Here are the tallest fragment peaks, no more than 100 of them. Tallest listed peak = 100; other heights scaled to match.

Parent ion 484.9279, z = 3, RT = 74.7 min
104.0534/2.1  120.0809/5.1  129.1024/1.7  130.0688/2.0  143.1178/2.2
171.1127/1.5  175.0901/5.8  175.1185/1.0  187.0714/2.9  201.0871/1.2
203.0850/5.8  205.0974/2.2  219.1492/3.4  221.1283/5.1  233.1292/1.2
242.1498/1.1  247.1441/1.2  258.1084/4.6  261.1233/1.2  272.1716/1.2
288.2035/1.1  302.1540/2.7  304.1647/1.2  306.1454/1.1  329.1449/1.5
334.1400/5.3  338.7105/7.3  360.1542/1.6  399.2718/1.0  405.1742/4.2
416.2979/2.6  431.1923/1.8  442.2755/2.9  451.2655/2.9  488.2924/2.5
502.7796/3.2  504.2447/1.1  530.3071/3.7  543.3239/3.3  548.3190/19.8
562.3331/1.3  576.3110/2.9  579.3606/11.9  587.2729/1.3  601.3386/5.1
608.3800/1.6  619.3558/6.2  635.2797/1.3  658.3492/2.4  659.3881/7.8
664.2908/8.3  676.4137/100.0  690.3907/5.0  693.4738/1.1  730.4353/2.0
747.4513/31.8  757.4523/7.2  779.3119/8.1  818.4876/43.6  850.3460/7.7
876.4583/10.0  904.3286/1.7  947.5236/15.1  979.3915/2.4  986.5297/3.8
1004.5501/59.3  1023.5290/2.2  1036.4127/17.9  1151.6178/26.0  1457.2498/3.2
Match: MAVFGEAAPYLRK
Confidence: 99%
PTMs: none; Elemental formula: C67H105N17O17S; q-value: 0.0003; Measured neutral mass: 1451.762 Da; Order not shown by the fragments: M1-A2, L11-K13
Annotation: 676.4137 -> y5 | 1004.5501 -> y9 | 818.4876 -> y7 | 747.4513 -> y6 | 1151.6178 -> y10 | 947.5236 -> y8 | 579.3606 -> y4 | 659.3881 -> y5-NH3 | 338.7105 -> y5^2 | 175.0901 -> a2 | 203.0850 -> b2 | 334.1400 -> internal-FGE | 120.0809 -> F immonium | 258.1084 -> internal-GEA | 405.1742 -> internal-FGEA | 530.3071 -> internal-PYLR | 219.1492 -> internal-VF-CO | 502.7796 -> y9^2 | 576.3110 -> y10^2 | 187.0714 -> internal-GE | 302.1540 -> b3 | 416.2979 -> y3 | 205.0974 -> internal-FG | 143.1178 -> internal-AV-CO | 104.0534 -> M immonium | 129.1024 -> y1-H2O | 171.1127 -> internal-AV | 329.1449 -> internal-GEAA | 562.3331 -> y4-NH3 | 635.2797 -> b6 | 304.1647 -> internal-VFG | 201.0871 -> internal-EA | 233.1292 -> internal-PY-CO | 247.1441 -> internal-VF | 261.1233 -> internal-PY | 399.2718 -> y3-NH3

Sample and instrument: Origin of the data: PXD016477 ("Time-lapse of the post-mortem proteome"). In terms of species, the sample is from Mus musculus. Sample details: strain: CBB6F1; material: mandible (dentary); genotype: wild type; treatment: post-mortem at 21 °C; time: 24 h post-mortem. Peptides were generated by digestion with trypsin. Instrument = Q Exactive.